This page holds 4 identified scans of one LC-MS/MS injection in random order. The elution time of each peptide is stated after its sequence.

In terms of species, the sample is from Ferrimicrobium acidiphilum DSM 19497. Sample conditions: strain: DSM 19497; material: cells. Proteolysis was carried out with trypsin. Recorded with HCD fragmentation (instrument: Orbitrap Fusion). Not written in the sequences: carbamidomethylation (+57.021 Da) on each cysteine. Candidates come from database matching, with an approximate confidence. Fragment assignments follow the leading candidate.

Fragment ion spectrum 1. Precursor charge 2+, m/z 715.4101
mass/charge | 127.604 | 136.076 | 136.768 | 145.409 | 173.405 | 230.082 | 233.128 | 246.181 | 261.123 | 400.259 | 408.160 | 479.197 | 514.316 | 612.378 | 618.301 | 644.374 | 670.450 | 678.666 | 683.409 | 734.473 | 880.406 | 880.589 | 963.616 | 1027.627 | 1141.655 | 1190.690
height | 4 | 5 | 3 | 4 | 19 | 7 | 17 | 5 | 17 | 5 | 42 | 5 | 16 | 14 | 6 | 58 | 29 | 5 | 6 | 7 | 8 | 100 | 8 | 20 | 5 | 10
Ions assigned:
  136.076 Y immonium
  233.128 internal PY-28
  246.181 y2
  261.123 internal PY
  408.160 internal PYM(+15.99)
  479.197 internal APYM(+15.99)
  514.316 y9^2+
  612.378 y11-64^2+
  618.301 internal PYM(+15.99)PI
  644.374 y11^2+
  670.450 y6
  683.409 p-64^2+
  880.589 y8
  1027.627 y9
  1190.690 y10
Candidates, best first: {"AAPYM(+15.99)PIPITIVK": "firm, 99%"}
Eluted at 37.2 min

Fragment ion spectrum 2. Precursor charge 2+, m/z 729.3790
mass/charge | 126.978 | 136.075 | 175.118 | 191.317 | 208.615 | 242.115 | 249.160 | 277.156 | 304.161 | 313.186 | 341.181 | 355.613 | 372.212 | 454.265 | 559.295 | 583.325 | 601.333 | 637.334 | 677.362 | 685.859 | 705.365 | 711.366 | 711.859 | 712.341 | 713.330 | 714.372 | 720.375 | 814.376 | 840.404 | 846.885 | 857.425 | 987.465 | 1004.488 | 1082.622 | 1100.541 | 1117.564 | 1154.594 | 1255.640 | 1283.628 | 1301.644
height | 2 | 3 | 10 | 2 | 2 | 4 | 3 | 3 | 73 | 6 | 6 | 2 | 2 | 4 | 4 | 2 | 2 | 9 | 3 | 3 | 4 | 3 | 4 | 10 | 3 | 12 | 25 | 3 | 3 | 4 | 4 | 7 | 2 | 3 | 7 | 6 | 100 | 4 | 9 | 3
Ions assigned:
  175.118 y1
  242.115 b3
  304.161 y2
  313.186 a4
  341.181 b4
  454.265 b5
  559.295 y9^2+
  583.325 b6-18
  601.333 b6
  637.334 y11^2+
  685.859 y12^2+
  712.341 y6-17
  720.375 p-18^2+
  857.425 y7
  987.465 y8-17
  1004.488 y8
  1100.541 y9-17
  1117.564 y9
  1154.594 b11
  1255.640 y11-18
  1283.628 b12
Candidates, best first: {"SPGVLFQPGRDQ(+0.98)R": "firm, 99%"}
Eluted at 24.8 min

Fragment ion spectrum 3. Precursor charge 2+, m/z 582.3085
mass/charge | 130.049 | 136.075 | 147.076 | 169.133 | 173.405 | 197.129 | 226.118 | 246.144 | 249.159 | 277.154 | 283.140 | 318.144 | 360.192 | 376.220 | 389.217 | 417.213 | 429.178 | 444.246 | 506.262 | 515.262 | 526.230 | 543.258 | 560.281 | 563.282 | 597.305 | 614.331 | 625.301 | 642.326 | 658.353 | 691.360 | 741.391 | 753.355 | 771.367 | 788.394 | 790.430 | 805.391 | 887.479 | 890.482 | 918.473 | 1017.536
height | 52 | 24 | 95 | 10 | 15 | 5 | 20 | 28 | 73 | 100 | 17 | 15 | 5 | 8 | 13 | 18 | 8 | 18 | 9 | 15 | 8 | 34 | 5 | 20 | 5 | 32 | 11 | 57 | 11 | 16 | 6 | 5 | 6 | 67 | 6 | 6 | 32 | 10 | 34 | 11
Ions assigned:
  130.049 y1-17
  136.075 Y immonium
  147.076 y1
  169.133 internal VP-28
  197.129 internal VP
  226.118 internal PQ
  246.144 y2
  249.159 a2
  277.154 b2
  283.140 internal PQG
  318.144 internal GPY
  360.192 internal PYV
  376.220 b3
  417.213 internal GPYV
  506.262 y4
  543.258 internal PQGPY
  563.282 y5
  642.326 internal PQGPYV
  658.353 b6
  771.367 y7-17
  788.394 y7
  890.482 a8
  918.473 b8
  1017.536 b9
Candidates, best first: {"YLVPQGPYVQ": "firm, 99%"}
Eluted at 34.2 min

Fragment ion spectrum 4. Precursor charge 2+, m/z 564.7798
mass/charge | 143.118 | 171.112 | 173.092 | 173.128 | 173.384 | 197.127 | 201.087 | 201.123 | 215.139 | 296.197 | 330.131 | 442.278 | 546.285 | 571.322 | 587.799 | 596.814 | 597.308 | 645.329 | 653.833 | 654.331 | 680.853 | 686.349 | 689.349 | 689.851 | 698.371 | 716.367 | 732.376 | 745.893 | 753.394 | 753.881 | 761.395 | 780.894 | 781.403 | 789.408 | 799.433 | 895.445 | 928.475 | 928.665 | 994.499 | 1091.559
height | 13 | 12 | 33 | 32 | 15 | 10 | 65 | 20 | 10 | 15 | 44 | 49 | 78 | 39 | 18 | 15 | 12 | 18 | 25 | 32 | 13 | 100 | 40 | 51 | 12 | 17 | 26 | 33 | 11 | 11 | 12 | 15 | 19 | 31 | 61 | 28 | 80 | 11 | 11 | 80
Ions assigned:
  173.092 a2
  201.087 b2
  330.131 b3
  442.278 y4
  571.322 y5
  686.349 y6
  799.433 y7
  928.475 y8
Candidates, best first: {"AEEIDEPLGR": "firm, 99%"}
Eluted at 24.1 min